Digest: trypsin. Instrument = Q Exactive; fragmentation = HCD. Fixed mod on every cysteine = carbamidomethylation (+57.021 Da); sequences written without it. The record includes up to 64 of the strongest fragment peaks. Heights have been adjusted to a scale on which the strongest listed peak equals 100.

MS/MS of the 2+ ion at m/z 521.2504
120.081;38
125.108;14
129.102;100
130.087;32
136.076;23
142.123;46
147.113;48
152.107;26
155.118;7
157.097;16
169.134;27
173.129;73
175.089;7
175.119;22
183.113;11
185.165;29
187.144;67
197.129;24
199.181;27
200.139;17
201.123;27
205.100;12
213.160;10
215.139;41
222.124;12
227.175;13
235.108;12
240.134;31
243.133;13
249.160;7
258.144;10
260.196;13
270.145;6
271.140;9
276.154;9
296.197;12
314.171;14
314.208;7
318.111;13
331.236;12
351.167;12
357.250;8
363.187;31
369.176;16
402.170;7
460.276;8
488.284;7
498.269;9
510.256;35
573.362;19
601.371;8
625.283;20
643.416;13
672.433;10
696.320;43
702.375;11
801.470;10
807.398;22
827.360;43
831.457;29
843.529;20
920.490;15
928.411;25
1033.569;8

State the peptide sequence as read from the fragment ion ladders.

The precursor is at m/z 521.2504, its charge is 2+, and its neutral mass is 1040.486 Da.

y series | from C-terminus | start H2O + H+ (19.018):
y1 147.113: +128.095 = K
y2 276.154: +129.041 = E
y3 363.187: +87.033 = S
y4 510.256: +147.069 = F
y5 625.283: +115.027 = D
y6 696.320: +71.037 = A
y7 827.360: +131.040 = M
y8 928.411: +101.051 = T
The whole peptide (MH+) lies 113.08 above the last y ion, matching L/I

The matching sequence is LTMADFSEK, which has a calculated mass of 1040.485 Da. Caveat: nothing in these steps tells L from I.

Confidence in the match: secure
Annotation: y1 = 147.113 | y2 = 276.154 | y3 = 363.187 | y4 = 510.256 | y5 = 625.283 | y6 = 696.320 | y7 = 827.360 | y8 = 928.411 | b2 = 215.139 | y1-H2O = 129.102 | y1-NH3 = 130.087 | y2-H2O = 258.144 | b2-H2O = 197.129 | a2 = 187.144 | internal MAD = 318.111 | imm(F) = 120.081